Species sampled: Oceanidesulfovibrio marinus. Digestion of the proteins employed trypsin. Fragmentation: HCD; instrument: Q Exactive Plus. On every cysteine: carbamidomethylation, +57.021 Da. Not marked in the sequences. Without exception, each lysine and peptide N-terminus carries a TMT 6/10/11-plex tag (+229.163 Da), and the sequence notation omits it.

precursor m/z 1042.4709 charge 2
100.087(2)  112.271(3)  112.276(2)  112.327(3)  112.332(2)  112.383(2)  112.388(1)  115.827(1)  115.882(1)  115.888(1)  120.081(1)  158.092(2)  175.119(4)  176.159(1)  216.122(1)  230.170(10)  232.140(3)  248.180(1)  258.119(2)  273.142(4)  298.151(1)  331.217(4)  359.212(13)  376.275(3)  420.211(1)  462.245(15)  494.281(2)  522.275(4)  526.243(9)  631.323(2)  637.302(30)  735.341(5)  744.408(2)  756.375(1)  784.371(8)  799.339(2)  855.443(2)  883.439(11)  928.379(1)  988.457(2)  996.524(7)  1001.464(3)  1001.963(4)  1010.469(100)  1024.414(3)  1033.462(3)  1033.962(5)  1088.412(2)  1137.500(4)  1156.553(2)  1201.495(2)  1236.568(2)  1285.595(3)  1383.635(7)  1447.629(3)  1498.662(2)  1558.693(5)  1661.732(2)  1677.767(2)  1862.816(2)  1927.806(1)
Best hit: EYDFVLCEGTDFM[+15.9949]GR (prob. 99%)
Molecular formula: C88[13C]4H135N20[15N]O30S2
Calculated monoisotopic mass: 2082.9230 Da
Error: +2.1 ppm
Explained intensity: 84%
Cleavages seen: 11 of 14
Neutral mass: 2082.927 Da
Stretches of unproven order: G9-D11, F12-M13
Fragment annotation:
- 120.081: imm. F
- 158.092: y1-NH3
- 175.119: y1
- 230.170: whole tag
- 232.140: y2
- 331.217: a1
- 359.212: b1
- 462.245: y4-CH4SO
- 494.281: a2
- 522.275: b2
- 526.243: y4
- 637.302: b3
- 735.341: y7-CH4SO
- 756.375: a4
- 784.371: b4
- 799.339: y7
- 855.443: a5
- 883.439: b5
- 928.379: y8
- 996.524: b6
- 1010.469: parent-CH4SO^2
- 1024.414: y9-CH4SO
- 1033.462: parent-H2O^2
- 1033.962: parent-NH3^2
- 1088.412: y9
- 1137.500: y10-CH4SO
- 1156.553: b7
- 1201.495: y10
- 1236.568: y11-CH4SO
- 1285.595: b8
- 1383.635: y12-CH4SO
- 1447.629: y12
- 1498.662: y13-CH4SO
- 1558.693: b11
- 1661.732: y14-CH4SO